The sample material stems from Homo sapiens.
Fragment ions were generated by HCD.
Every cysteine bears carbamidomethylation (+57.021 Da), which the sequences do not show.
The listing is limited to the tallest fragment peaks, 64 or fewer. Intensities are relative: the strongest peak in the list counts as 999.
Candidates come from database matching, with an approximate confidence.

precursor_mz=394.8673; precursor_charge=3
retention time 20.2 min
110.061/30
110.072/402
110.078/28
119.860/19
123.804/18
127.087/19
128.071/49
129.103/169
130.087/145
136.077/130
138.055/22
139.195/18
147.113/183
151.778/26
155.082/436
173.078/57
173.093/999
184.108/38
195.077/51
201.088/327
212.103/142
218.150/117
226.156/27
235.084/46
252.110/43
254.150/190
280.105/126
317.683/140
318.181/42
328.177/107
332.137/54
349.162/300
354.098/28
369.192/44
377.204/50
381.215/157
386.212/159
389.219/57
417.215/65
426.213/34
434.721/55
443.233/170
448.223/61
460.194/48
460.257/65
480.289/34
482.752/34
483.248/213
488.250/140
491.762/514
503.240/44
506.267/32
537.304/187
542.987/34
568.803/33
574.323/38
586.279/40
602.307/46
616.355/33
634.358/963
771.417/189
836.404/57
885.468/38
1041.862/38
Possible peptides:
#1 AEPNHPGVYAK - 99%
Modified residues: none
Elemental formula: C53H79N15O16
Theoretical neutral mass: 1181.5829 Da
Precursor mass error: -2.4 ppm
Explained intensity: 84%
Bonds covered: 9 of 10
Protein: Transmembrane protease serine 5 (TMPRSS5, Q9H3S3)
Position in protein: 430-440
Organism: Homo sapiens
Residues the ladder does not order: A1-E2
What each peak is: [(110.072, "imm(H)"), (127.087, "int PG-CO"), (129.103, "y1-H2O"), (130.087, "y1-NH3"), (136.077, "imm(Y)"), (147.113, "y1"), (155.082, "int PG"), (173.093, "a2"), (184.108, "int PN-CO"), (201.088, "b2"), (212.103, "int PN"), (218.150, "y2"), (252.110, "int NH"), (254.150, "int PGV"), (317.683, "y6^2+"), (328.177, "y9^3+"), (349.162, "int PNH"), (381.215, "y3"), (386.212, "y7^2+"), (417.215, "int PGVY"), (434.721, "y8-NH3^2+"), (443.233, "y8^2+"), (480.289, "y4"), (483.248, "y9-NH3^2+"), (488.250, "int PGVYA"), (491.762, "y9^2+"), (503.240, "int PNHPG"), (537.304, "y5"), (602.307, "int PNHPGV"), (634.358, "y6"), (771.417, "y7"), (885.468, "y8")]